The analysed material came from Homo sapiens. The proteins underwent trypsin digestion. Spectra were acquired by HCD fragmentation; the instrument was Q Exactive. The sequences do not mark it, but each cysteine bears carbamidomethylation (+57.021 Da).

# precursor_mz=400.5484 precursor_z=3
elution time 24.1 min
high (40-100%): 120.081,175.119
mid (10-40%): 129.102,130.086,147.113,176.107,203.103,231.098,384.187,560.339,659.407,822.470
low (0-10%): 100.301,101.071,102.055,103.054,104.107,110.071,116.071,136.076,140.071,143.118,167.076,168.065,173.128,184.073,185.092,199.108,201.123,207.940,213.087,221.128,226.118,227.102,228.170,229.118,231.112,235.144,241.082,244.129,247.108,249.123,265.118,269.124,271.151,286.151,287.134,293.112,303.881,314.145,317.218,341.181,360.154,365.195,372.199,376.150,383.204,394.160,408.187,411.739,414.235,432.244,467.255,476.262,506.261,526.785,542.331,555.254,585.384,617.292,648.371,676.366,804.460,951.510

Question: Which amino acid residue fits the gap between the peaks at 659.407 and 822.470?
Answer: Taking the difference yields 163.063, in agreement with tyrosine (Y), residue mass 163.063.

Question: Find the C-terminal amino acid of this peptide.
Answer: It is lysine (K).

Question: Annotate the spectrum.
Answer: y1 147.113; y3 317.218; y4 432.244; y5 560.339; y6 659.407; y7 822.470; y7 2+ 411.739; y8 951.510; y8 2+ 476.262; y9 2+ 526.785; b2 249.123; y1-H2O 129.102; y1-NH3 130.086; y4-H2O 414.235; y5-H2O 542.331; y7-H2O 804.460; y8-H2O 2+ 467.255; b2-H2O 231.112; b3-H2O 360.154; a2 221.128; internal TE-CO 203.103; internal TE-H2O 213.087; internal VK 228.170; internal TE 231.098; internal KD 244.129; internal EY-CO 265.118; internal EY 293.112; internal TEY-H2O 376.150; internal TEY 394.160; internal YVKD 506.261; imm(E) 102.055; imm(F) 120.081; imm(Y) 136.076

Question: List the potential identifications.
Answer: FTEYVKDGLK
Certainty: 0.99

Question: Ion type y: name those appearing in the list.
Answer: y1, y3, y4, y5, y6, y7, y8 and y9.

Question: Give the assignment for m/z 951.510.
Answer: At m/z 951.510: y8, corresponding to the last 8 residues (EYVKDGLK), charge 1+.